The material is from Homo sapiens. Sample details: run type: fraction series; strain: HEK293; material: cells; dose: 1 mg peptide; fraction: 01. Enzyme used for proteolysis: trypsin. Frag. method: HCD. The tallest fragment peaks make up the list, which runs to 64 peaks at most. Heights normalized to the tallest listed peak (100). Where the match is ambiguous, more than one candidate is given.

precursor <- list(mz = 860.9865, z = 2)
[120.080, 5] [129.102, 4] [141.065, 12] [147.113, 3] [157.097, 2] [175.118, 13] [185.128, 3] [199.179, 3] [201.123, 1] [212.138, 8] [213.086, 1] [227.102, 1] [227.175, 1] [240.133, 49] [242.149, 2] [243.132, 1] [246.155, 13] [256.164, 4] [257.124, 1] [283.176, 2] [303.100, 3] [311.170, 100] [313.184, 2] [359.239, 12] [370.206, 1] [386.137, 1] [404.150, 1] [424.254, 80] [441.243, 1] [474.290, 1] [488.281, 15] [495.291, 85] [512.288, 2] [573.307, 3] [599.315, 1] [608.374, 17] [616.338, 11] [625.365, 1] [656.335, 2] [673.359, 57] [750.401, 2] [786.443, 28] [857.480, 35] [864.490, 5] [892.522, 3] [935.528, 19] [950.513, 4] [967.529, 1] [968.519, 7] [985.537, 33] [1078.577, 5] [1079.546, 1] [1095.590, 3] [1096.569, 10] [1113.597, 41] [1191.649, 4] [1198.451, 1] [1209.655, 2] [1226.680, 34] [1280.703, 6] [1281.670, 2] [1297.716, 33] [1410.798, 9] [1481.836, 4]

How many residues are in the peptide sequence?
16 residues.

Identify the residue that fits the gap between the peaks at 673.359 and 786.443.
They sit 113.084 apart, and that matches leucine or isoleucine (L/I) (residue mass 113.084).

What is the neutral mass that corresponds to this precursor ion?
Evaluating 2 × (m/z − 1.00728) gives 1719.958 Da.

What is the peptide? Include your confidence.
  (carb)-PVALALQQALGQELAR (confidence 99%)

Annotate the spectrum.
141.065 [b1] | 175.118 [y1] | 185.128 [int(AL)] | 212.138 [a2] | 240.133 [b2] | 242.149 [int(LQ)] | 243.132 [int(EL)] | 246.155 [y2] | 256.164 [int(ALA)] | 257.124 [int(QQ)] | 283.176 [a3] | 311.170 [b3] | 313.184 [int(ALQ)] | 359.239 [y3] | 370.206 [int(LQQ)] | 424.254 [b4] | 441.243 [int(ALQQ)] | 488.281 [y4] | 495.291 [b5] | 599.315 [y5-NH3] | 608.374 [b6] | 616.338 [y5] | 656.335 [y6-NH3] | 673.359 [y6] | 786.443 [y7] | 857.480 [y8] | 864.490 [b8] | 935.528 [b9] | 967.529 [y9-H2O] | 968.519 [y9-NH3] | 985.537 [y9] | 1095.590 [y10-H2O] | 1096.569 [y10-NH3] | 1113.597 [y10] | 1209.655 [y11-NH3] | 1226.680 [y11] | 1297.716 [y12] | 1410.798 [y13] | 1481.836 [y14]

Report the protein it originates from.
Integrator complex subunit 1 (INTS1, Q8N201), residues 1375 to 1390.